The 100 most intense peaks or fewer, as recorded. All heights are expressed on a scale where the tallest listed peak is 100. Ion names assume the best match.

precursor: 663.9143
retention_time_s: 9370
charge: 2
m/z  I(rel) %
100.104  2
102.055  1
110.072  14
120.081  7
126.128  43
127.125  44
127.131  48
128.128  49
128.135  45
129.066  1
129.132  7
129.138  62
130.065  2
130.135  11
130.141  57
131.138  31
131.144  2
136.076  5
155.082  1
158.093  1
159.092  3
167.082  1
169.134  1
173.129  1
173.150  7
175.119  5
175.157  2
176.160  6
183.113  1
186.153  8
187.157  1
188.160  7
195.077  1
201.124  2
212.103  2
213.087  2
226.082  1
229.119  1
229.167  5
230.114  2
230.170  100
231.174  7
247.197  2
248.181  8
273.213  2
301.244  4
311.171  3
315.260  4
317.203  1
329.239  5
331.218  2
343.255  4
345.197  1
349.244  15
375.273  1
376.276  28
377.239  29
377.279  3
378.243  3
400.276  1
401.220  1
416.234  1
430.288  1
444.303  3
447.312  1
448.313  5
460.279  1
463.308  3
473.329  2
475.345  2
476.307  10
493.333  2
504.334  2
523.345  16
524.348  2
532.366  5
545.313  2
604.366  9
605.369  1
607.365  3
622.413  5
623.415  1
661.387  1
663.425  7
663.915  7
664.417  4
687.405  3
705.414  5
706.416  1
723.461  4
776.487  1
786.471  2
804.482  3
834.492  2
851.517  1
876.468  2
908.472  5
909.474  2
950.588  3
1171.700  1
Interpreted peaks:
m/z 120.081: F immonium
m/z 126.128: reporter
m/z 127.125: reporter
m/z 127.131: reporter
m/z 128.128: reporter
m/z 128.135: reporter
m/z 129.132: reporter
m/z 129.138: reporter
m/z 130.135: reporter
m/z 130.141: reporter
m/z 131.138: reporter
m/z 131.144: reporter
m/z 230.170: whole tag
m/z 231.174: whole tag iso1
m/z 349.244: a1
m/z 376.276: y1
m/z 377.239: b1
m/z 377.279: y1 iso1
m/z 378.243: b1 iso1
m/z 448.313: a2
m/z 476.307: b2
m/z 523.345: y2
m/z 524.348: y2 iso1
m/z 604.366: b3
m/z 605.369: b3 iso1
m/z 622.413: y3
m/z 623.415: y3 iso1
m/z 663.915: precursor++
m/z 664.417: precursor++ iso1
m/z 687.405: b4-H2O
m/z 705.414: b4
m/z 706.416: b4 iso1
m/z 723.461: y4
m/z 776.487: a5
m/z 786.471: b5-H2O
m/z 804.482: b5
m/z 834.492: y5-NH3
m/z 851.517: y5
m/z 950.588: y6
Best hit: [TMT6plex]-FVQTVFK[TMT6plex]
ID confidence: firm
Modifications: a TMT 6/10/11-plex tag on the N-terminus and a TMT 6/10/11-plex tag on K7
Monoisotopic mass: 1325.8113 Da
Mass error: +2.1 ppm
Share of listed intensity explained: 80%

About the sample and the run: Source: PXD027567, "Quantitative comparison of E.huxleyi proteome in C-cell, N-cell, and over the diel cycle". This one is from Emiliania huxleyi. enzyme=trypsin. Spectra were acquired by HCD fragmentation; the instrument was Q Exactive HF.